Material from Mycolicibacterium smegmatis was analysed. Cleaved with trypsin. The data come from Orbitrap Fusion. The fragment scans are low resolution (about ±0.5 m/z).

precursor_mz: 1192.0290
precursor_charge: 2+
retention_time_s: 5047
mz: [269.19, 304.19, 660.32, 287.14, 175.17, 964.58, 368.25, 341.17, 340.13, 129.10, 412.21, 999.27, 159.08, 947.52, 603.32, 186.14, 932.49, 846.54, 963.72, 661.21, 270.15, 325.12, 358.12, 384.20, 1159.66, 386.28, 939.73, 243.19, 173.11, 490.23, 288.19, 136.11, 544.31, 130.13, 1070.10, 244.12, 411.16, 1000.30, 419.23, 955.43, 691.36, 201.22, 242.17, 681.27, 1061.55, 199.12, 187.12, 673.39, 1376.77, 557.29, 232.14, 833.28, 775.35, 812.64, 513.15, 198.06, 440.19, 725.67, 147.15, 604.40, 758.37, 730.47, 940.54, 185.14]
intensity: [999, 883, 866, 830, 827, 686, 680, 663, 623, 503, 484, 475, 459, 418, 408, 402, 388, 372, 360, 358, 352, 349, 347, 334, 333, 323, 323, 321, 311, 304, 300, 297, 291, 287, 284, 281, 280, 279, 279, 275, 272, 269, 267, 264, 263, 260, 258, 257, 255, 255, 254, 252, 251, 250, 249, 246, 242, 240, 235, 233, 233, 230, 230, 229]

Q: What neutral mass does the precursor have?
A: The expression (m/z − 1.00728) × 2 evaluates to 2382.043 Da.

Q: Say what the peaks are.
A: 159.08 -> imm(W) | 175.17 -> y(1) | 186.14 -> b(2) | 269.19 -> b(3)-H2O | 287.14 -> b(3) | 304.19 -> y(2) | 368.25 -> b(4)-H2O | 386.28 -> b(4) | 419.23 -> y(3) | 440.19 -> b(5)-NH3 | 490.23 -> y(4) | 603.32 -> y(5) | 660.32 -> y(6) | 661.21 -> y(6) iso1 | 758.37 -> y(7)-NH3 | 775.35 -> y(7) | 846.54 -> y(8) | 947.52 -> y(9)

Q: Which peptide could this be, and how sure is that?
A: ANTVAPGWFDTEM[+15.9949]TADGLADER - 0.98